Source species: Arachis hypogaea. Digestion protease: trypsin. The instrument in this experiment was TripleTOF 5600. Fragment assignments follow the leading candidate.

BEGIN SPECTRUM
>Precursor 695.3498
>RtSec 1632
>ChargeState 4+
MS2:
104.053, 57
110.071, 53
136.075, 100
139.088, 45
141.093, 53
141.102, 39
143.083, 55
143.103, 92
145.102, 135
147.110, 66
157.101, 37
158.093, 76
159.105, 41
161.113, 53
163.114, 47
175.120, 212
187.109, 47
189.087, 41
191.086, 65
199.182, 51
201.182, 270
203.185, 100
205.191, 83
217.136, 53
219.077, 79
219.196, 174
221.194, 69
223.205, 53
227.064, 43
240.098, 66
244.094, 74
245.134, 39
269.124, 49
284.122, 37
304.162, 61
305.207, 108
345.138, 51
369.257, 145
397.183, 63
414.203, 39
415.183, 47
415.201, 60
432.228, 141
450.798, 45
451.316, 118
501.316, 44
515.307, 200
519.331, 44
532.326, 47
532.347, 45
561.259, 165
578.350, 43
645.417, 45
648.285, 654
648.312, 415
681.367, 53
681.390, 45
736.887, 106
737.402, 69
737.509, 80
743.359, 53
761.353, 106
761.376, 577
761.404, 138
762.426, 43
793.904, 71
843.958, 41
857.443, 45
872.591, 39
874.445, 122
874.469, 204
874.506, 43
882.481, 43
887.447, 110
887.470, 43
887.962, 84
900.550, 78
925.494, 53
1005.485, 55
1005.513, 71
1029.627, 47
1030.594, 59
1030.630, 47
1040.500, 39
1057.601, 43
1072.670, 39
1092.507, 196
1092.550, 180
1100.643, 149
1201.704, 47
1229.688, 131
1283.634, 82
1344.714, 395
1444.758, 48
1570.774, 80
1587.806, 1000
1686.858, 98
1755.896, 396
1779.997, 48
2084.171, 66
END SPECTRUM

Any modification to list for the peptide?
Yes, namely an iTRAQ 8-plex tag on the N-terminus and an iTRAQ 8-plex tag on K1.

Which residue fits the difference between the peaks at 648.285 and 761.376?
A residue mass of 113.084, that of leucine or isoleucine (L/I), matches the observed gap of 113.091.

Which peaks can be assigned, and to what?
y1 +R: 175.120
y2 +E: 304.162
y3 +Q: 432.228
y4 +E: 561.259
y5 +S: 648.285
y6 +L: 761.376
y7 +L: 874.469
y8 +M: 1005.513
y9 +S: 1092.550
b1 +[iTRAQ8plex]-K[iTRAQ8plex]: 737.509
b1^2: 369.257
b2^2 +Y: 450.798
b3 +E: 1029.627
b3^2: 515.307
b4 +A: 1100.643
b5 +E: 1229.688
b6 +D: 1344.714
b7^2 +Q: 736.887
b8 +D: 1587.806
b9 +V: 1686.858
b9^2: 843.958
b10^2 +S: 887.470
y1-NH3: 158.093
y3-H2O: 414.203
y3-NH3: 415.201
y6-H2O: 743.359
y7-NH3: 857.443
b8-NH3: 1570.774
b10-H2O: 1755.896
a2: 872.591
a5: 1201.704
int(VS): 187.109
int(SM-CO): 191.086
int(SM): 219.077
int(SEQ): 345.138
immonium M: 104.053
immonium Y: 136.075
b3 isotope: 1030.630

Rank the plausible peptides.
[iTRAQ8plex]-K[iTRAQ8plex]YEAEDQDVSMLLSEQER
ID confidence: confident

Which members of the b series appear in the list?
b1, b2, b3, b4, b5, b6, b7, b8, b9 and b10.

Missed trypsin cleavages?
Missed cleavages: 1; C-terminal to K1.

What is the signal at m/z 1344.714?
The peak at m/z 1344.714 is b6: the first 6 residues (KYEAED), charge 1+.